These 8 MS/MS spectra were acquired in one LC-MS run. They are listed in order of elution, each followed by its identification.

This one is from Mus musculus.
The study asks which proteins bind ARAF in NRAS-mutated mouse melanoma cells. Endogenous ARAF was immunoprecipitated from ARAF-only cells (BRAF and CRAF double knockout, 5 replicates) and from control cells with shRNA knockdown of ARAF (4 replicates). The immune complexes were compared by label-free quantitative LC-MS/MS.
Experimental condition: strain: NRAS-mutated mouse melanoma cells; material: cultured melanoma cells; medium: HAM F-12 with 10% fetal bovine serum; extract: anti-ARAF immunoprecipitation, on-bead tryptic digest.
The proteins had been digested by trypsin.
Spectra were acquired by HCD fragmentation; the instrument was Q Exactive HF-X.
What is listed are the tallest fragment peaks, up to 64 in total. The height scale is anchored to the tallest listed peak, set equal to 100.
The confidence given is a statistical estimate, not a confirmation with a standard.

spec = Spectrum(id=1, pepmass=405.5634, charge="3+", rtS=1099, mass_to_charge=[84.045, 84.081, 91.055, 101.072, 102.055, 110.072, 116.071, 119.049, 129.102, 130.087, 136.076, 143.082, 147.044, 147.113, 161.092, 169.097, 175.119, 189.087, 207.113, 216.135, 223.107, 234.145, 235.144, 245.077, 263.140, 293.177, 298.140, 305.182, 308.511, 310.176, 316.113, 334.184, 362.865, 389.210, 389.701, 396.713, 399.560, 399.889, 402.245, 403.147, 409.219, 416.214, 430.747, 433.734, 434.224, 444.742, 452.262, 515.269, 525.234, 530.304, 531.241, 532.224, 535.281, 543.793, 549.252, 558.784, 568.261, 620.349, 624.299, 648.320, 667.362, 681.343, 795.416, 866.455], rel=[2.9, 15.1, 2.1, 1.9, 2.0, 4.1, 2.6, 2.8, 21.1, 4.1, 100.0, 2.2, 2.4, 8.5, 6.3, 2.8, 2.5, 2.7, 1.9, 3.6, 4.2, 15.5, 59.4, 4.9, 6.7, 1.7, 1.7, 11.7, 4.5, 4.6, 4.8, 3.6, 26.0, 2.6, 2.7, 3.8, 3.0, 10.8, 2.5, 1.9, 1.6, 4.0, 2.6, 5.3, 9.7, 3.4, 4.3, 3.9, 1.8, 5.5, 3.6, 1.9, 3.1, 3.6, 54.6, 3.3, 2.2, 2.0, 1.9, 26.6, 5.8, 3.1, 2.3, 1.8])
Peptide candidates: {"(ac)-ARPRPREYK": "90%"}
Mods: acetylation on the N-terminus
Order not fixed by the main ion series: A1-E7
Interpreted peaks: Imm-E-H2O 84.045 | Imm-K-NH3 84.081 | Imm-E 102.055 | y1-H2O 129.102 | y1-NH3 130.087 | Imm-Y 136.076 | y1 147.113 | y2 310.176 | prec-H2O^3 399.560 | prec-NH3^3 399.889 | b7-NH3^2 444.742
Looks chimeric with: TSYAQHQQVR [z=3] - y1 175.119 | b2 189.087 | y3 402.245 | y4 530.304 | y5 667.362 | y7 866.455

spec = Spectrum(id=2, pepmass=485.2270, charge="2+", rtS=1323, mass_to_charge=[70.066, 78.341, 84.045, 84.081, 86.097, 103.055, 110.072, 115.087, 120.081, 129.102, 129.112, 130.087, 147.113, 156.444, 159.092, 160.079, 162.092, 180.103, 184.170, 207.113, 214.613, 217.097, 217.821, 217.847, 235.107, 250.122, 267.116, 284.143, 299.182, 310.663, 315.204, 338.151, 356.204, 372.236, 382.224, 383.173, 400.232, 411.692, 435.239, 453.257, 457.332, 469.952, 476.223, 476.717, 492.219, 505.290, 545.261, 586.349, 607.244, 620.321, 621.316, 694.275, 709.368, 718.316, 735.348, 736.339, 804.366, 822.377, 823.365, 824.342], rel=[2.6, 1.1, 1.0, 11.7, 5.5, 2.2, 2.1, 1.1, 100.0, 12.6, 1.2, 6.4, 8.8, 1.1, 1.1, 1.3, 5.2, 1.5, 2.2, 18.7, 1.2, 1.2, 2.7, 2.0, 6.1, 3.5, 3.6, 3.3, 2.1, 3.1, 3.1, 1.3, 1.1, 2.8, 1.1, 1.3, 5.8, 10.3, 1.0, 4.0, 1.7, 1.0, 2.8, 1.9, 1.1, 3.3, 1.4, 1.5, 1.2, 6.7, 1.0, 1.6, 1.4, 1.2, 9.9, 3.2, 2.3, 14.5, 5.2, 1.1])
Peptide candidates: {"FSDDRVCK": "99%"}
Mods: none
Order not fixed by the main ion series: R5-V6
Interpreted peaks: Imm-K-NH3 84.081 | Imm-F 120.081 | y1-H2O 129.102 | Imm-R 129.112 | y1-NH3 130.087 | y1 147.113 | a2 207.113 | b2-H2O 217.097 | b2 235.107 | y2 250.122 | y5^2 310.663 | y7^2 411.692 | prec-H2O^2 476.223 | prec-NH3^2 476.717 | y4 505.290 | y5 620.321 | y6-NH3 718.316 | y6 735.348 | y7-H2O 804.366 | y7 822.377

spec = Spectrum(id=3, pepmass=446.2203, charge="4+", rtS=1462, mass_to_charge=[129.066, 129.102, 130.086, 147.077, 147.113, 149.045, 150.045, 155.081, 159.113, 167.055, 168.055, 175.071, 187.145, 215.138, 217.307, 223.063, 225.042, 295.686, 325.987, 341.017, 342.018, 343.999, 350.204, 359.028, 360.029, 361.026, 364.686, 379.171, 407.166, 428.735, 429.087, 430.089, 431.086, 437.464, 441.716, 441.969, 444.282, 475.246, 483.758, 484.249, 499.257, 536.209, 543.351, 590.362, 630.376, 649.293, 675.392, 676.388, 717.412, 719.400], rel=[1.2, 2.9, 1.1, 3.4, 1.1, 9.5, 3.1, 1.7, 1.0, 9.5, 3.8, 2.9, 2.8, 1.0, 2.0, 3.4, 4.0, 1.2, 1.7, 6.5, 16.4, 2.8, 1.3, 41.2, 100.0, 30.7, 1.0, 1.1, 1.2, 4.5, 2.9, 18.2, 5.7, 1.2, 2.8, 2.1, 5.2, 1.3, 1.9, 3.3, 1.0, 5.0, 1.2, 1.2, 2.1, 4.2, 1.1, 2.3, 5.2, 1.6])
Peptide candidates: {"EASHELMQHELRSSK": "90%"}
Mods: none
Order not fixed by the main ion series: E1-Q8, L11-S14
Interpreted peaks: y1-H2O 129.102 | y1-NH3 130.086 | y1 147.113 | y5^2 295.686 | b4-H2O 407.166 | y7^2 428.735 | prec-H2O^4 441.716 | prec-H2O^4 iso1 441.969 | y8-H2O^2 483.758 | y8-NH3^2 484.249 | b5-H2O 536.209 | y5 590.362 | b6-H2O 649.293 | y6 719.400

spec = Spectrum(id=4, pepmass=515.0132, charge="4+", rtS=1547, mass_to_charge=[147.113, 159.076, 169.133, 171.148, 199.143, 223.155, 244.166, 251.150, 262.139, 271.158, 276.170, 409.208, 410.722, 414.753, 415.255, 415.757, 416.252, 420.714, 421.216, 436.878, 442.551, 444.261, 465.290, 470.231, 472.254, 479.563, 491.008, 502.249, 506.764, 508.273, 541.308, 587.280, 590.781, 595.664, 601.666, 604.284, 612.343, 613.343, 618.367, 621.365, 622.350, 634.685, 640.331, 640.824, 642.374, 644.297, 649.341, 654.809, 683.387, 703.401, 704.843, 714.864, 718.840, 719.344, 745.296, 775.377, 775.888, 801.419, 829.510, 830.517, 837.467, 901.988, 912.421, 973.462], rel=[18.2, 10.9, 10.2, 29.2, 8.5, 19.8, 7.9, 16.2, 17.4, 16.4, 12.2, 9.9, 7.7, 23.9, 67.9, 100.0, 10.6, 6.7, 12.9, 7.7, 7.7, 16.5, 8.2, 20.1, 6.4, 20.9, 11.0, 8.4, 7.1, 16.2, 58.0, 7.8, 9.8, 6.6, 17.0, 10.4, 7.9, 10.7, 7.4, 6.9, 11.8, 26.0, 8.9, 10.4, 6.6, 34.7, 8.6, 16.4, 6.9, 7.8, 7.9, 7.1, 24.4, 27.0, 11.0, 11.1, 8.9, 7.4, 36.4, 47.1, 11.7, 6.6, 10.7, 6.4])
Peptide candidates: {"HITHDERPHGQQIVFKD": "99%"}
Mods: none
Order not fixed by the main ion series: H1-I2, T3-D5, E6-G10, K16-D17
Interpreted peaks: a2 223.155 | b2 251.150 | y2 262.139 | y3 409.208 | b11^3 436.878 | b12^3 479.563 | y4 508.273 | b10^2 590.781 | b5 604.284 | y5 621.365 | b11^2 654.809 | b12^2 718.840 | b12^2 iso1 719.344 | b13^2 775.377 | y13-H2O^2 775.888

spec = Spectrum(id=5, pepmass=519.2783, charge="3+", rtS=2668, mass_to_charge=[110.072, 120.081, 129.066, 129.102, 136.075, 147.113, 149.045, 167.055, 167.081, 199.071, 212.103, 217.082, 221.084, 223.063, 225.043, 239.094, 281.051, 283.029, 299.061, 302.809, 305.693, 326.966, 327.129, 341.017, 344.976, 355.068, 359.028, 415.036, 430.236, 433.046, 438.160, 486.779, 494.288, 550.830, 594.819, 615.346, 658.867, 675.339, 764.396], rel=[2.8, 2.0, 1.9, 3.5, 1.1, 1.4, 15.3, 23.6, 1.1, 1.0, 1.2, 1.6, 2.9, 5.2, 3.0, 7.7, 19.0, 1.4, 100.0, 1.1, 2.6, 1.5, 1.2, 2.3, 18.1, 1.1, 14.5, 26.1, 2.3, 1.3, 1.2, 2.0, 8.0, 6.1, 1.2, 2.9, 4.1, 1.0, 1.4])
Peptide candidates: {"(pyro)-QQSEISAAVERARK": "90%"}
Mods: cyclisation to pyroglutamate on the N-terminus
Order not fixed by the main ion series: Q1-Q2, S6-R13
Interpreted peaks: y1-H2O 129.102 | y1 147.113 | a2 212.103 | b3 327.129 | b4-H2O 438.160 | y9^2 494.288 | y10^2 550.830 | y11^2 615.346 | y12^2 658.867

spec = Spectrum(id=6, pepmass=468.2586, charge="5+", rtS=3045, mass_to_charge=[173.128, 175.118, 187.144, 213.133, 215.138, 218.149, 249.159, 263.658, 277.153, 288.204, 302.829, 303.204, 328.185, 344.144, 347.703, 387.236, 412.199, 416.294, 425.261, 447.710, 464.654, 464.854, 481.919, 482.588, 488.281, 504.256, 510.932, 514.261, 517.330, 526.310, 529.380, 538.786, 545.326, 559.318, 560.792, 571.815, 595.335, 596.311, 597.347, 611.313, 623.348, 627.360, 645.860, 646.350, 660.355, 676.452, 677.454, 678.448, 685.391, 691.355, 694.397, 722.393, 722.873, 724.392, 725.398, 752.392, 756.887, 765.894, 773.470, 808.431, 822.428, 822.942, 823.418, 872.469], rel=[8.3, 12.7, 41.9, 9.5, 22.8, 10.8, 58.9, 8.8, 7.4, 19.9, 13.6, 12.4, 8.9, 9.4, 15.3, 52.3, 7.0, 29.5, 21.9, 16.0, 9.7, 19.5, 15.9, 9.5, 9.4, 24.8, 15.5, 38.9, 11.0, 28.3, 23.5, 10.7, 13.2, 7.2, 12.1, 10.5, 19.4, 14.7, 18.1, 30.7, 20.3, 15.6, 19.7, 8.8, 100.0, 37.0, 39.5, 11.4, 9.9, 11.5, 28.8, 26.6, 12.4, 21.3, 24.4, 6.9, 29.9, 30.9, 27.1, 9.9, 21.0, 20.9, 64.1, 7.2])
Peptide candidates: {"HRELFLSRQFESLPATHIR": "90%"}
Mods: none
Order not fixed by the main ion series: H1-E11
Interpreted peaks: y1 175.118 | y3^2 213.133 | y4^2 263.658 | y2 288.204 | y6^2 347.703 | y3 425.261 | prec-H2O^5 464.654 | prec-NH3^5 464.854 | b11^3 481.919 | b12^3 510.932 | y4 526.310 | y5 597.347 | y6 694.397 | b12-H2O^2 756.887 | b12^2 765.894 | b13^2 822.428
Looks chimeric with: IREDPLFIIRK [z=3] - b4 514.261 | y4 529.380 | b5 611.313 | y5 676.452

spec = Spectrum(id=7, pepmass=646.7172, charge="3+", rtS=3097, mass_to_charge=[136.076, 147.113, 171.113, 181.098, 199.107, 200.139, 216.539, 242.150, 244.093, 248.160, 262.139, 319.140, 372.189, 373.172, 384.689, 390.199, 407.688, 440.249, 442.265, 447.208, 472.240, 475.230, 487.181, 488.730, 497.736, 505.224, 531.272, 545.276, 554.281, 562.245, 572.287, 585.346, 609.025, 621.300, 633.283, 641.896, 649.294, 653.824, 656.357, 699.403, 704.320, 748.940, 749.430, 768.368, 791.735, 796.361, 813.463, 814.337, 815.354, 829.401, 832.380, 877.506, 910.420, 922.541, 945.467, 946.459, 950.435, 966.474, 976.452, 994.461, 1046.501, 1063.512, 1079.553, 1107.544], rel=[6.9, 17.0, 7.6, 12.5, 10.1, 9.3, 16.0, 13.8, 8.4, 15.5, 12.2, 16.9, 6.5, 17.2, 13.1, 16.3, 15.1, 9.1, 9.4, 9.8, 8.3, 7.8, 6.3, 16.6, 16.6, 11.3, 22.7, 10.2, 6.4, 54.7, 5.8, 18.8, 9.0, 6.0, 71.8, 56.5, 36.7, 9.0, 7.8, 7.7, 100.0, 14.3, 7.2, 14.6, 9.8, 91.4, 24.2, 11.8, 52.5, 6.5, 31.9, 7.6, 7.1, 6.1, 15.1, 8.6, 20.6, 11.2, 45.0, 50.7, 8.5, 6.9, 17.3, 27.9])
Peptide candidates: {"LAKEVDPQGLRTIGVITK": "90%"}
Mods: none
Order not fixed by the main ion series: P7-I16
Interpreted peaks: y1 147.113 | y2 248.160 | b4 442.265 | y16^3 585.346 | y17^3 609.025 | y12^2 641.896 | b6 656.357 | y13^2 699.403 | y14^2 748.940 | y15^2 813.463 | y16^2 877.506
Looks chimeric with: FSREEFPTLQAAGDQDK [z=3] - y2 262.139 | y3 390.199 | y4 505.224 | y5 562.245 | y6 633.283 | b5 649.294 | y7 704.320 | b6 796.361 | y8 832.380 | y9 945.467 | b8 994.461 | b9 1107.544

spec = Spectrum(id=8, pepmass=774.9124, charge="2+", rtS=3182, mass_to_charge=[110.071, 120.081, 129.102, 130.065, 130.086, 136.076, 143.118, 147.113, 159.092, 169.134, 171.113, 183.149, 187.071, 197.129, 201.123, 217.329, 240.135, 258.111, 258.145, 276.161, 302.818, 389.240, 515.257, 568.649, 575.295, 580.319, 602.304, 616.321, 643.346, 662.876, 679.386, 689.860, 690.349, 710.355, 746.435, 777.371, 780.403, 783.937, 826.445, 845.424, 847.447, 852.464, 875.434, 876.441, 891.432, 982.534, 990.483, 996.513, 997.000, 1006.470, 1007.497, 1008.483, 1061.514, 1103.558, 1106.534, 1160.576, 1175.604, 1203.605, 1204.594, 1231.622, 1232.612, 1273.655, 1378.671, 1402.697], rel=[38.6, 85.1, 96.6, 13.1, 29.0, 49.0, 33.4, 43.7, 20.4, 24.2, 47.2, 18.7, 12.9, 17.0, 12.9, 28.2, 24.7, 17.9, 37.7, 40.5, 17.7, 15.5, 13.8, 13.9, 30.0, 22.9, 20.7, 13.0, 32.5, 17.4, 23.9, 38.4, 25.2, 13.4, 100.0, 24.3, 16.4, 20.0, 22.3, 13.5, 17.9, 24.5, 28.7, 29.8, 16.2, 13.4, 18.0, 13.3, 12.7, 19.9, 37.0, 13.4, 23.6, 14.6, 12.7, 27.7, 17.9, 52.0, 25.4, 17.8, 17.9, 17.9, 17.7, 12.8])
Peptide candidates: {"AVFGGWTRGEVIEK": "90%"}
Mods: none
Order not fixed by the main ion series: A1-V2, G4-E10
Interpreted peaks: Imm-F 120.081 | y1-H2O 129.102 | y1-NH3 130.086 | a2 143.118 | y1 147.113 | Imm-W 159.092 | b2 171.113 | y2-H2O 258.145 | y2 276.161 | y3 389.240 | y11^2 616.321 | y12^2 689.860 | b10 1061.514 | b11 1160.576 | y11 1231.622 | b12 1273.655 | b13 1402.697